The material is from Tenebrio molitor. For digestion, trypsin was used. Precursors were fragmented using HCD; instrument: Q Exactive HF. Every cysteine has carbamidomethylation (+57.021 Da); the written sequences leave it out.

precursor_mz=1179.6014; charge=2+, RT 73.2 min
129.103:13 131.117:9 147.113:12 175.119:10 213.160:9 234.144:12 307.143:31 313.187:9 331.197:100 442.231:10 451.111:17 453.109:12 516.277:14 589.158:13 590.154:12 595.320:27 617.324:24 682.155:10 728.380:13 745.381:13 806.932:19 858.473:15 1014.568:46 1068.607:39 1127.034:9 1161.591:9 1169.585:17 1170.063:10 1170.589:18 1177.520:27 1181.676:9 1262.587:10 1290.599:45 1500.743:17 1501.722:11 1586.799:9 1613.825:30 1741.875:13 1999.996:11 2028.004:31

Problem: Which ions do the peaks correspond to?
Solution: 147.113 is y(1)+, 234.144 is y(2)+, 331.197 is y(3)+, 516.277 is y(5)+, 617.324 is y(6)+, 745.381 is y(7)+, 858.473 is y(8)+, 1068.607 is y(10)+, 1181.676 is y(11)+, 806.932 is y(14)++, 213.160 is b(2)+, 1177.520 is b(10)+, 1290.599 is b(11)+, 1500.743 is b(13)+, 1613.825 is b(14)+, 1741.875 is b(15)+, 2028.004 is b(18)+, 129.103 is y(1)-H2O+, 313.187 is y(3)-H2O+, 442.231 is y(4)-NH3+, 1170.589 is p-H2O++

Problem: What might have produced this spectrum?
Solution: {"IVTESTDCRDIPIIQTGQPSK": 0.99}

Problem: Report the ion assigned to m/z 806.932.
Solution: What appears at m/z 806.932 is y(14)++, namely the last 14 residues (CRDIPIIQTGQPSK), charge 2+.

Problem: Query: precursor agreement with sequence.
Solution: The m/z should be 1179.6021 in theory, so the error is -0.6 ppm.